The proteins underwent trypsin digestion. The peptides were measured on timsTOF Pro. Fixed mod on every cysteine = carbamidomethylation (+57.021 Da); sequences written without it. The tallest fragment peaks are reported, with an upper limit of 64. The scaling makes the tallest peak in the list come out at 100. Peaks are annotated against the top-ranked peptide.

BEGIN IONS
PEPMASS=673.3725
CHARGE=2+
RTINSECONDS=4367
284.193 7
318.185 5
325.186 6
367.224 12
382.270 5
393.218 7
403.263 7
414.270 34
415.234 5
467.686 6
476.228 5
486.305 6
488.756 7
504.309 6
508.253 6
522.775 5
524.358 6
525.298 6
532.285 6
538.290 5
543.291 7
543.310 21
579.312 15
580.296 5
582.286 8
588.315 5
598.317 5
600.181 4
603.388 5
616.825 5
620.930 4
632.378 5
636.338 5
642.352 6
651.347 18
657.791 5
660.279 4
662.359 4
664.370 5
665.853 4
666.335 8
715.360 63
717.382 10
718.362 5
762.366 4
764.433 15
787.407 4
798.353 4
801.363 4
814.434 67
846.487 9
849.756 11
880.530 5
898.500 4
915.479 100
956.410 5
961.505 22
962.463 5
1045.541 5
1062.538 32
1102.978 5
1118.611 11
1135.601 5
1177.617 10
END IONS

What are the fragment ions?
b3 = 284.193; y4 = 414.270; y10-18(2+) = 522.775; y5-18 = 525.298; y5 = 543.310; y11-18(2+) = 579.312; y11(2+) = 588.315; y12-17(2+) = 636.338; precursor-18(2+) = 664.370; y7 = 715.360; y8 = 814.434; y9 = 915.479; y10 = 1062.538

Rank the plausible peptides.
  GLLFTVGDEPGLK (confidence 0.99)

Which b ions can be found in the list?
b3.

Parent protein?
Uncharacterized protein (SAMN05444388_10960, A0A1M5RYY9), residues 173 to 185; number of other genes with the same peptide: 1.

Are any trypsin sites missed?
None were missed.

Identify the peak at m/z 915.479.
m/z 915.479 is labelled y9, which refers to the last 9 residues (TVGDEPGLK), charge 1+.